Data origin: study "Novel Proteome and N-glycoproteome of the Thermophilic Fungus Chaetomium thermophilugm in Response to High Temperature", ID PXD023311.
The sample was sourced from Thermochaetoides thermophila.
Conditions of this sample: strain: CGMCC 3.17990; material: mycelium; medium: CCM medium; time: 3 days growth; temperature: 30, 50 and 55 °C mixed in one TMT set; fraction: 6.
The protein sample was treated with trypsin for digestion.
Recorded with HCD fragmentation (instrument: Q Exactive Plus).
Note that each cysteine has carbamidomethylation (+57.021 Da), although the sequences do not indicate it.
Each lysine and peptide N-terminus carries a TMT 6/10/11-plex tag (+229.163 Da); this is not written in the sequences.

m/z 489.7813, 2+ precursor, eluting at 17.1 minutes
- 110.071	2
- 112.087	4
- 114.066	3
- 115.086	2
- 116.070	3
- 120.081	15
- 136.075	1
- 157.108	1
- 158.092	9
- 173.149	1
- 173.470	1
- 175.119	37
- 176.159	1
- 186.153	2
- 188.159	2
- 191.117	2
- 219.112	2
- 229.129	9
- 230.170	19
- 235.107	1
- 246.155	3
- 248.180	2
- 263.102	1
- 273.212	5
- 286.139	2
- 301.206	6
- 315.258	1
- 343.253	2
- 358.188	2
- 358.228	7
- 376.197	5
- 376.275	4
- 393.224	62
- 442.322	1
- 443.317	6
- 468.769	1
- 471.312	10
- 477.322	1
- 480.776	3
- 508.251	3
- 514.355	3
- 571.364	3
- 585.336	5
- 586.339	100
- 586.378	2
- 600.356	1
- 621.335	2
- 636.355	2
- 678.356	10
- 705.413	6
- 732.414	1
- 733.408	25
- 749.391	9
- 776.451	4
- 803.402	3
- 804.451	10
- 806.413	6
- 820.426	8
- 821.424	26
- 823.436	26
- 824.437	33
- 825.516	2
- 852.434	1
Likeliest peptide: AGIDFAR
Certainty: firm, 99%
Elemental formula: C41[13C]4H72N11[15N]O12 | Precursor mass error: -1.7 ppm | Backbone bonds with an ion: 6 of 6 | Source protein: FAD-binding PCMH-type domain-containing protein (CTHT_0000580, G0RYU2) | Location: 175-181 | Species: Chaetomium thermophilum | Precursor neutral mass: 977.548 Da
Annotated peaks:
R-NH3 immonium: 112.087
F immonium: 120.081
y1-H2O: 157.108
y1-NH3: 158.092
y1: 175.119
internal-FA-CO: 191.117
internal-FA: 219.112
y2-NH3: 229.129
intact tag: 230.170
internal-DF-CO: 235.107
y2: 246.155
internal-DF: 263.102
a1: 273.212
internal-GID: 286.139
b1: 301.206
b2: 358.228
y3-NH3: 376.197
y3: 393.224
a3: 443.317
b3: 471.312
precursor-H2O++: 480.776
y4: 508.251
b4: 586.339
y5: 621.335
y6: 678.356
a5: 705.413
b5: 733.408
a6: 776.451
b6: 804.451